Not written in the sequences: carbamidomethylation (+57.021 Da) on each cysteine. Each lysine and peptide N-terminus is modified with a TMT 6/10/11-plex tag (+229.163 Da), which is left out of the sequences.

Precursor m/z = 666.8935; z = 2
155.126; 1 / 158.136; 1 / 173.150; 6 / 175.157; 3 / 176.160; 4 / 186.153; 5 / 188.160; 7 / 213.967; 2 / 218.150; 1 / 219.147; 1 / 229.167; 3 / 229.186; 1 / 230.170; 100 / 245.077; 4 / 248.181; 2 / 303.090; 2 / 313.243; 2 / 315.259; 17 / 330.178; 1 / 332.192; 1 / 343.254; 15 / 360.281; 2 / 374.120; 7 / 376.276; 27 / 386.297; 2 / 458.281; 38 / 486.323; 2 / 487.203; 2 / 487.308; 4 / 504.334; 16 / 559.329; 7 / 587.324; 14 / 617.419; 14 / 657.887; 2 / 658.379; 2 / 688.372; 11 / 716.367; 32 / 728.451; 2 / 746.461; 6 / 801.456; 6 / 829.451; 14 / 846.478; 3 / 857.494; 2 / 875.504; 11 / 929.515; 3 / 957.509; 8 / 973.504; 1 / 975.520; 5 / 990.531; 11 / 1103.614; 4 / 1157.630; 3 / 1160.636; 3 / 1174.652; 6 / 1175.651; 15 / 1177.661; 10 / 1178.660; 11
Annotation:
376.276	y1
504.334	y2
617.419	y3
746.461	y4
875.504	y5
990.531	y6
343.254	b1
458.281	b2
587.324	b3
716.367	b4
829.451	b5
957.509	b6
486.323	y2-H2O
487.308	y2-NH3
728.451	y4-H2O
857.494	y5-H2O
973.504	y6-NH3
315.259	a1
559.329	a3
688.372	a4
801.456	a5
929.515	a6
657.887	p-H2O++
658.379	p-NH3++
245.077	int DE
374.120	int DEE
487.203	int DEEL
230.170	whole tag
Possible peptides:
  IDEELQK | 0.99
Modified residues: only the fixed ones
Theoretical neutral mass: 1331.7702 Da
Share of listed intensity explained: 78%
Bonds covered: 6 of 6
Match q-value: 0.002
Measured neutral mass: 1331.772 Da

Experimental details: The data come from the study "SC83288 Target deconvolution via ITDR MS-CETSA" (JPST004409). Species: Plasmodium falciparum. Experimental condition: run type: fraction series; material: live cells; treatment: SC83288 dose series and vehicle (DMSO); thermal challenge temperature: 37 °C; TMT channels: 10-point SC83288 concentration range and DMSO; fraction: 8. Enzyme used for proteolysis: trypsin. Note that the data were acquired on Q Exactive with HCD fragmentation.